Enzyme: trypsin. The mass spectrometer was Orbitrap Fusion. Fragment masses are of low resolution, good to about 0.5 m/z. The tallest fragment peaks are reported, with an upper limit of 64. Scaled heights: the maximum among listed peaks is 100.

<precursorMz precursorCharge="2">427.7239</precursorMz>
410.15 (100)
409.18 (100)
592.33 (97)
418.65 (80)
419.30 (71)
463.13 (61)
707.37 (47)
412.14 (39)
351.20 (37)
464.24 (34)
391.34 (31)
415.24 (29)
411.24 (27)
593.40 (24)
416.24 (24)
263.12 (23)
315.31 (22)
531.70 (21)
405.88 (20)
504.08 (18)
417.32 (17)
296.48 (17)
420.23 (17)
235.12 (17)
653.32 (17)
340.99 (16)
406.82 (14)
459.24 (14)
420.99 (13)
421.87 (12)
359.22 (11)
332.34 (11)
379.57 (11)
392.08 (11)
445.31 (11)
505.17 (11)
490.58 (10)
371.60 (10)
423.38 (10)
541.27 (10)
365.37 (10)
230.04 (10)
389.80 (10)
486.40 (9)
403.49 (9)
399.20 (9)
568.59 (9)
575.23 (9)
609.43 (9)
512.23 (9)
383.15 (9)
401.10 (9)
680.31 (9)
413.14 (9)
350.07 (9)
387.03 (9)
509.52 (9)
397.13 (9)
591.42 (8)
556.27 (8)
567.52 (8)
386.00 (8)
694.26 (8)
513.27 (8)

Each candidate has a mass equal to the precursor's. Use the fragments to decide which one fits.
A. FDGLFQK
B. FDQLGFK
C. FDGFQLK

The answer is B. Matched b and y ions stand at 5 for A, 8 for B and 4 for C.

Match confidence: highly likely, 90%
Identified fragments: 351.20 (y3), 464.24 (y4), 592.33 (y5), 707.37 (y6), 263.12 (b2), 235.12 (a2), 418.65 (prec-H2O 2+), 593.40 (y5 iso1)